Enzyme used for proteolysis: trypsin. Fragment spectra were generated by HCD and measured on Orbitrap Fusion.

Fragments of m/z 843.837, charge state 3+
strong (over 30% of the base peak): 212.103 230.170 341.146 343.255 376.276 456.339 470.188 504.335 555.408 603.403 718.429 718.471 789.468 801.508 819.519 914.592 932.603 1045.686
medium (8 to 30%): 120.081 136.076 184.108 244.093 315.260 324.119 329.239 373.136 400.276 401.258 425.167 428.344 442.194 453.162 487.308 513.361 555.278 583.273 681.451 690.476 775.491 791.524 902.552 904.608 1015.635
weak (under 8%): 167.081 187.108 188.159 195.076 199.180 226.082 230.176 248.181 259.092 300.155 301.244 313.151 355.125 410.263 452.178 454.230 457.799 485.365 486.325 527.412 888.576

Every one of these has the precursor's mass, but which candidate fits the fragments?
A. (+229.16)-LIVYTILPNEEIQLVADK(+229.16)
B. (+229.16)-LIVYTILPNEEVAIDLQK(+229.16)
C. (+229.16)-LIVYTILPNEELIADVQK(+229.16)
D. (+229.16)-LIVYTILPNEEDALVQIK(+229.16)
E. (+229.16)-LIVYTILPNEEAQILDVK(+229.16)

(+229.16)-LIVYTILPNEELIADVQK(+229.16) (C).

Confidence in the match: near certain, 99%
Assigned peaks:
136.076,imm Y
184.108,internal-PN-CO
212.103,internal-PN
226.082,internal-NE-H2O
230.170,whole tag
244.093,internal-NE
259.092,internal-EE
300.155,internal-IAD
315.260,a1
341.146,internal-PNE
343.255,b1
355.125,internal-NEE-H2O
373.136,internal-NEE
376.276,y1
428.344,a2
454.230,internal-LPNE
456.339,b2
470.188,internal-PNEE
486.325,y2-H2O
487.308,y2-NH3
504.335,y2
527.412,a3
555.408,b3
583.273,internal-PNEEL
603.403,y3
690.476,a4
718.429,y4
718.471,b4
789.468,y5
791.524,a5
801.508,b5-H2O
819.519,b5
902.552,y6
904.608,a6
914.592,b6-H2O
932.603,b6
1015.635,y7
1045.686,b7